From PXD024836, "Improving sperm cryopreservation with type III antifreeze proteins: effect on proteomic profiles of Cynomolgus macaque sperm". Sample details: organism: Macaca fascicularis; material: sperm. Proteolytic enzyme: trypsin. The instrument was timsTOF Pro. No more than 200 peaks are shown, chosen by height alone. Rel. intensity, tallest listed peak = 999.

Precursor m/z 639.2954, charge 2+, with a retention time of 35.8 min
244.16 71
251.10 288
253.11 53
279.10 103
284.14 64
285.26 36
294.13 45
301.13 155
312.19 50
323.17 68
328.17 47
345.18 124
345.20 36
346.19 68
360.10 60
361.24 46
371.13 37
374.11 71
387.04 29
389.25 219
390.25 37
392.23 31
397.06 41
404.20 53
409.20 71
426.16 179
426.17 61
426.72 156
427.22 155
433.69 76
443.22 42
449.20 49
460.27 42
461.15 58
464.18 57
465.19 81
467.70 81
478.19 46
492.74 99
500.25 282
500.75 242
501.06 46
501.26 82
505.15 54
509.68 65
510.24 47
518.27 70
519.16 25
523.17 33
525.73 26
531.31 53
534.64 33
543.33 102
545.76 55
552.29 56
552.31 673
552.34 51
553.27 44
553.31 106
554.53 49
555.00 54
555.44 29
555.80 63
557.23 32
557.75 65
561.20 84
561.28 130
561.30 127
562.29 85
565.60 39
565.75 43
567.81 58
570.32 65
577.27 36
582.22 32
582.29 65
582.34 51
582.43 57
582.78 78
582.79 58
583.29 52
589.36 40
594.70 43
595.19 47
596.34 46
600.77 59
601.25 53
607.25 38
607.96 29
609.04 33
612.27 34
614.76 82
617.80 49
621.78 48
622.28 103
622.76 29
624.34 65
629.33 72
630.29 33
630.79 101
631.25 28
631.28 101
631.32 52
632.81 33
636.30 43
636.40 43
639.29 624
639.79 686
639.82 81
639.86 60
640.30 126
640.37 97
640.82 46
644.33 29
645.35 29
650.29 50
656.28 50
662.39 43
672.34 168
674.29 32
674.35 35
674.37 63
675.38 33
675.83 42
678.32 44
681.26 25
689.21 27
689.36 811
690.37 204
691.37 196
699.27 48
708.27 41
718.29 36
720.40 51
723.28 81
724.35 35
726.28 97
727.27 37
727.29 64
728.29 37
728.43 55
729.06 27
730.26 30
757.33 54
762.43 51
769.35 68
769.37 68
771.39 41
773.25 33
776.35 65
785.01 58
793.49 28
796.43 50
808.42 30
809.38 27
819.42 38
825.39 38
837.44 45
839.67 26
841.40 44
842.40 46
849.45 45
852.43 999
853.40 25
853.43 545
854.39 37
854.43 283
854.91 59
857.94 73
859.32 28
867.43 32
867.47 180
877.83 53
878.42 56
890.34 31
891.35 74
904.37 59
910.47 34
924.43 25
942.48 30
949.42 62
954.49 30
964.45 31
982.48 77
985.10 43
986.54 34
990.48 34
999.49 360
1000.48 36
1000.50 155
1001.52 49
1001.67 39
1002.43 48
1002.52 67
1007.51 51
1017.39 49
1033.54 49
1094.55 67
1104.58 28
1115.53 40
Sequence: DYFYHYLTR (0.99)
Modifications: none
Precursor error: -8.9 ppm
Share of listed intensity explained: 43%
Bonds covered: 6 of 8
Peptide ends: one end was not made by the enzyme
Order not shown by the fragments: D1-Y2, T8-R9
Peak annotations:
389.25 y3
552.31 y4
689.36 y5
852.43 y6
426.72 y6 2+
999.49 y7
500.25 y7 2+
279.10 b2
426.16 b3
726.28 b5
1002.43 b7
672.34 y5-NH3
708.27 b5-H2O
251.10 a2
630.29 parent-H2O 2+
630.79 parent-NH3 2+
639.29 parent 2+
301.13 int. YH
577.27 int. YHYL
390.25 y3 iso1
427.22 y6 2+ iso1
500.75 y7 2+ iso1
501.26 y7 2+ iso2
553.31 y4 iso1
639.79 parent 2+ iso1
640.30 parent 2+ iso2
690.37 y5 iso1
727.29 b5 iso1
728.29 b5 iso2
1000.50 y7 iso1